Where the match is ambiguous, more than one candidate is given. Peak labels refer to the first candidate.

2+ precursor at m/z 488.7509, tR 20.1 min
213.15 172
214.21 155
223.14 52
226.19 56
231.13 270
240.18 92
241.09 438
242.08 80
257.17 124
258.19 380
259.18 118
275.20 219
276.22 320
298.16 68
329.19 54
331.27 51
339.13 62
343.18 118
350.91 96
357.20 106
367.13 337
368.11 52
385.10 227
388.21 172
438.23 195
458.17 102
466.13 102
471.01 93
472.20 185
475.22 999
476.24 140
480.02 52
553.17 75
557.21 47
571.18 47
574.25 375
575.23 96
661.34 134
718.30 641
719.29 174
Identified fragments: 275.20 y(2) +QK; 388.21 y(3) +L; 475.22 y(4) +S; 574.25 y(5) +V; 661.34 y(6) +S; 331.27 y(6)^2; 718.30 y(7) +G; 257.17 y(2)-H2O; 458.17 y(4)-NH3; 557.21 y(5)-NH3; 241.09 b(2)-H2O; 298.16 b(3)-H2O; 385.10 b(4)-H2O; 571.18 b(6)-H2O; 231.13 a(2); 476.24 y(4) iso1; 575.23 y(5) iso1; 719.29 y(7) iso1
Matches:
  EEGSVSLQK, very high, 99%
Molecular formula: C40H69N11O17
Calculated mass: 975.4873 Da
Matched intensity: 59%
Backbone bonds with an ion: 6 of 8
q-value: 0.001
Taxon: Bacillus subtilis
Stretches of unproven order: Q8-K9

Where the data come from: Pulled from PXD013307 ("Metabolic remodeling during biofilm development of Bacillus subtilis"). The biological material was derived from Bacillus subtilis subsp. subtilis NCIB 3610 = ATCC 6051 = DSM 10. Conditions of this sample: strain: NCIB 3610; material: pellicle biofilm cells; time: 28 h. The peptides result from digestion with trypsin. Fragment ions were generated by HCD. The fragment scans are low resolution (about ±0.5 m/z).